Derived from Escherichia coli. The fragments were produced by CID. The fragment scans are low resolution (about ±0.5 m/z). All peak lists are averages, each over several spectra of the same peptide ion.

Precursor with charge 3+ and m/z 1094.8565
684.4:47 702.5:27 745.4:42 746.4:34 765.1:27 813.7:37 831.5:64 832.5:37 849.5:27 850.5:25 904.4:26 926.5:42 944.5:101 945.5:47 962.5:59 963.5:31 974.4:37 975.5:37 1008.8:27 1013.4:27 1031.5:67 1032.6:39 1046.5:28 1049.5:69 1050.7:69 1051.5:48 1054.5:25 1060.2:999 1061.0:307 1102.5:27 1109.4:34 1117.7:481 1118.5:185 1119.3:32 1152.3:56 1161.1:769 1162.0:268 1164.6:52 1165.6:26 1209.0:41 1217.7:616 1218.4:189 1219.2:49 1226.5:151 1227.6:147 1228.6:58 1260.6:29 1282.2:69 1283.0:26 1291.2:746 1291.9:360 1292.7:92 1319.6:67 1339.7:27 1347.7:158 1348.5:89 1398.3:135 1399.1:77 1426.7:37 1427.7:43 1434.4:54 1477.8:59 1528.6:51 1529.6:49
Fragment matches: y6 = 745.4; y8 +ND = 974.4; y19(2+) = 1060.2; y20(2+) +D = 1117.7; y21(2+) +S = 1161.1; y22(2+) +L = 1217.7; y23(2+) +F = 1291.2; y24(2+) +L = 1347.7; y25(2+) +T = 1398.3; b7 = 702.5; b8 +F = 849.5; b9 +L = 962.5; b10 +S = 1049.5; b11 +D = 1164.6; b7-H2O = 684.4; b8-H2O = 831.5; b9-H2O = 944.5; b10-H2O = 1031.5; b8-H2O M+1 = 832.5; b9-H2O M+1 = 945.5; b9 M+1 = 963.5; b10-H2O M+1 = 1032.6; b11 M+1 = 1165.6
Possible identities:
1. TDLSATLFLSDPQSYDGGELVVNDTFGQHR - 90%
PTMs: none | Molecular formula: C143H216N38O51 | Bond coverage: 9 of 29 | Protein match: PKHD-type hydroxylase YbiX (ybiX, P75779)